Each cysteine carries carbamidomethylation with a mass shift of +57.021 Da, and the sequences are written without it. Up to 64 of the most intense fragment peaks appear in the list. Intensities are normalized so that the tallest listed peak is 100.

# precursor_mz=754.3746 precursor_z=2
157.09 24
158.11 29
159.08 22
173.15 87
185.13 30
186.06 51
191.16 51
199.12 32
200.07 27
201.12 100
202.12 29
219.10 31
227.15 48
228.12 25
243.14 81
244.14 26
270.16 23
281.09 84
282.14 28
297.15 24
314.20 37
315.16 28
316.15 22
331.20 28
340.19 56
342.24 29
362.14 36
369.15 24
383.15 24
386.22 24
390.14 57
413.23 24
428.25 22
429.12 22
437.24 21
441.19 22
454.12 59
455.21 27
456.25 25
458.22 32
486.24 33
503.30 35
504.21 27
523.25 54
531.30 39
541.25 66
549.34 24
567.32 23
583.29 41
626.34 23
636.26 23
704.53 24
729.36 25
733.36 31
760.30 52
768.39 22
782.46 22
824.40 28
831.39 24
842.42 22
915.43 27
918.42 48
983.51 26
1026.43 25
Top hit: NAGFLPEINSIAFD (0.99)
PTMs: none
Chemical formula: C69H102N16O22
Monoisotopic mass: 1506.7355 Da
Matched intensity: 24%
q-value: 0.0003
Protein: Sulfotransferase (Tery_2110, Q113H8)
Protein's organism: Trichodesmium erythraeum
Fragment assignments:
- y2, 281.09
- b3, 243.14
- b4, 390.14
- b2, 186.06
- b6-NH3, 583.29
- a4, 362.14
- b5, 503.30
- b5-NH3, 486.24
- a2, 158.11
- b8-H2O, 824.40
- b10-NH3, 1026.43
- b7, 729.36
- b8, 842.42

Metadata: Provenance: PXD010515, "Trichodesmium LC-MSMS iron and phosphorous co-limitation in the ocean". The origin of the sample is Trichodesmium erythraeum IMS101. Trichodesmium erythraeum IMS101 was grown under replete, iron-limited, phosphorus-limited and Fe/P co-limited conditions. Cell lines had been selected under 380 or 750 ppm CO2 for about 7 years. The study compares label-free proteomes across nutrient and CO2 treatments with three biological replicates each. Digestion was done with trypsin. The instrument used was Orbitrap Fusion. Fragments were measured at unit resolution, so match them within 0.5 m/z.